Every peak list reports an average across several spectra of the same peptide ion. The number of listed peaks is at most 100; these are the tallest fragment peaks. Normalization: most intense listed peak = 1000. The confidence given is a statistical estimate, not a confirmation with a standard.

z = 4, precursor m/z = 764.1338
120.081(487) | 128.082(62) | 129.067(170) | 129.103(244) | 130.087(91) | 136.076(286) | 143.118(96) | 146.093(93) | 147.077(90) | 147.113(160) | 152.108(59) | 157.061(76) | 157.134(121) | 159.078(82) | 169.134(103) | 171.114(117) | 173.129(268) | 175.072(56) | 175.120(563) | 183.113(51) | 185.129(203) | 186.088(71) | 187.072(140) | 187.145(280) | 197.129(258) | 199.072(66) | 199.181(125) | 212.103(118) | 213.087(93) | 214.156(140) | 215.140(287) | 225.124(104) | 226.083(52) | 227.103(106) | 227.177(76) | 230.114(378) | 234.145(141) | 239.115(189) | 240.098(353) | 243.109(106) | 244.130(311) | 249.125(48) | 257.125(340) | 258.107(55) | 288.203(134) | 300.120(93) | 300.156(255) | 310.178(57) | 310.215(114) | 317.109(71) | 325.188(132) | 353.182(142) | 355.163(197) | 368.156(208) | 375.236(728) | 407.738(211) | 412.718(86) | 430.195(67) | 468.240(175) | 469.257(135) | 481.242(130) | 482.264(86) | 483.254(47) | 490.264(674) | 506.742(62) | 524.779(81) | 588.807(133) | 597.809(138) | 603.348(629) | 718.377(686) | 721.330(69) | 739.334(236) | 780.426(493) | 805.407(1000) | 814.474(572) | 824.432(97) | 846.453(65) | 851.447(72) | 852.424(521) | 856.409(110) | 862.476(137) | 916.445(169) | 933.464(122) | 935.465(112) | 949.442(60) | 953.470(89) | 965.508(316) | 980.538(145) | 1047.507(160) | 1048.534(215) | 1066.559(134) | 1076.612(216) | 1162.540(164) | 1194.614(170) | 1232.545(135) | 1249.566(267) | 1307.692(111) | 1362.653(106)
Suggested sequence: ISN(+0.98)AHSQLLTQLQQQLSDNQSDIDSLR
How sure: 0.50
Alternatives: ISNAHSQ(+0.98)LLTQLQQQLSDNQSDIDSLR, probability 0.50
Positional isomers that this scan does not fully resolve.
From protein: Cell division coordinator CpoB (cpoB, P45955); Protein positions: 48-74; Species: Escherichia coli
Identified fragments for the first candidate: 159.078 int N(+0.98)A-CO | 173.129 a2 | 175.120 y1 | 183.113 b2-H2O | 187.072 int N(+0.98)A | 187.145 int LT-CO | 197.129 int LT-H2O | 199.181 int LL-CO | 212.103 int TQ-H2O | 215.140 int LT | 227.177 int LL | 230.114 int TQ | 243.109 int NQ | 257.125 int QQ | 288.203 y2 | 317.109 int SDN | 375.236 y3 | 430.195 int LSDN | 483.254 b9++ | 490.264 y4 | 524.779 b10-H2O++ | 588.807 b11-H2O++ | 597.809 b11++ | 603.348 y5 | 718.377 y6 | 721.330 b7-H2O | 739.334 b7 | 805.407 y7 | 824.432 a8 | 846.453 b15++ | 852.424 b8 | 916.445 y8-NH3 | 933.464 y8 | 965.508 b9 | 1047.507 y9 | 1048.534 b10-H2O | 1066.559 b10 | 1162.540 y10 | 1194.614 b11 | 1232.545 y11-NH3 | 1249.566 y11 | 1307.692 b12 | 1362.653 y12

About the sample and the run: The analysed material came from Escherichia coli. Fragmentation type: HCD.